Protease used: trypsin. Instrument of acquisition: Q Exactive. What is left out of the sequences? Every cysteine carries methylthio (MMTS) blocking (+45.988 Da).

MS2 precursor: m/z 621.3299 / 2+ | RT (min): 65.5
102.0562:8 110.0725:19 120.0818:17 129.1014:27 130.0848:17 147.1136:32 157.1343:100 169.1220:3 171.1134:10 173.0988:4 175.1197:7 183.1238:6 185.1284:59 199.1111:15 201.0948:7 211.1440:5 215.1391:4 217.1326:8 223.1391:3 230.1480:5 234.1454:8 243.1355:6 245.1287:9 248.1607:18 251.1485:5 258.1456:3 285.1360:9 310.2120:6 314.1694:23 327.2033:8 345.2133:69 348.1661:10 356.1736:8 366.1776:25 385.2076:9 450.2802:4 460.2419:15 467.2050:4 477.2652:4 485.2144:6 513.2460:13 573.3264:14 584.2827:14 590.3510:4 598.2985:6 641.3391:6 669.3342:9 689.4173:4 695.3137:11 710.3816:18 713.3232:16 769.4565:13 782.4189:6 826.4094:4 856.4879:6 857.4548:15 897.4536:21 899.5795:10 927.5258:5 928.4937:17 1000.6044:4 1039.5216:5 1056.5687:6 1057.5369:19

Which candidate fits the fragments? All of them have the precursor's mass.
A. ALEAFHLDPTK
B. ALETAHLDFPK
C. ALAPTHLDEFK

Answer: A, ALEAFHLDPTK.

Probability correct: 99%
Assigned peaks: 147.1136 -> y1 | 248.1607 -> y2 | 345.2133 -> y3 | 460.2419 -> y4 | 573.3264 -> y5 | 710.3816 -> y6 | 857.4548 -> y7 | 928.4937 -> y8 | 1057.5369 -> y9 | 185.1284 -> b2 | 314.1694 -> b3 | 385.2076 -> b4 | 669.3342 -> b6 | 782.4189 -> b7 | 897.4536 -> b8 | 129.1014 -> y1-H2O | 130.0848 -> y1-NH3 | 230.1480 -> y2-H2O | 327.2033 -> y3-H2O | 1039.5216 -> y9-H2O | 157.1343 -> a2 | 641.3391 -> a6 | 215.1391 -> LE-CO internal | 243.1355 -> LE internal | 251.1485 -> HL internal | 285.1360 -> FH internal | 356.1736 -> AFH internal | 366.1776 -> HLD internal | 485.2144 -> EAFH internal | 513.2460 -> FHLD internal | 102.0562 -> imm E | 110.0725 -> imm H | 120.0818 -> imm F